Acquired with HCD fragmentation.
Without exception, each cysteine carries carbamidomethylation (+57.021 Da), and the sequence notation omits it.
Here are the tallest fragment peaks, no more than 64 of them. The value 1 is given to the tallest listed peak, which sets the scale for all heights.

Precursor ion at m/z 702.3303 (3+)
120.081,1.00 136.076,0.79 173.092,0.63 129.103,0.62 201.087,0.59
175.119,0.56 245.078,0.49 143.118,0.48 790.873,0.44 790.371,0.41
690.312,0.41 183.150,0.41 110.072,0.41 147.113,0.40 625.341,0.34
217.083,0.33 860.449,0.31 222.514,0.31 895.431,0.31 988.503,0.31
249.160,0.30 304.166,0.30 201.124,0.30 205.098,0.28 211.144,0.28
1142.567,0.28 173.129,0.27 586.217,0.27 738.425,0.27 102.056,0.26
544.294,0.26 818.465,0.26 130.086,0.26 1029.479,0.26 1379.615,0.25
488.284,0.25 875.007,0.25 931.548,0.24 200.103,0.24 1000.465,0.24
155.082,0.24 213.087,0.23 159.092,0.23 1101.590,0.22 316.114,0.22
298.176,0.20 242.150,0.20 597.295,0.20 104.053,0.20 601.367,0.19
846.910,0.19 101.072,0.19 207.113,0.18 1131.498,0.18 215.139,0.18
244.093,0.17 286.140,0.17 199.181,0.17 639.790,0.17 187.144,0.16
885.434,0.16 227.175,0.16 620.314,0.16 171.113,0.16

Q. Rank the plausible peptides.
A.
  AEDPLSITFMDQHNFSPR [confident]

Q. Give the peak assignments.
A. imm F = 120.081, a2+ = 173.092, b2+ = 201.087, y1+ = 175.119, y13++ 13C = 790.873, y13++ = 790.371, y11++ = 690.312, imm H = 110.072, y15++ = 895.431, imm E = 102.056, y11+ = 1379.615, y8+ = 1000.465, b3+ = 316.114, int. PLS = 298.176, y15+++ = 597.295, imm M = 104.053, y14++ = 846.910, imm Q = 101.072, y9+ = 1131.498, y10++ = 639.790, y7+ = 885.434, y5+ = 620.314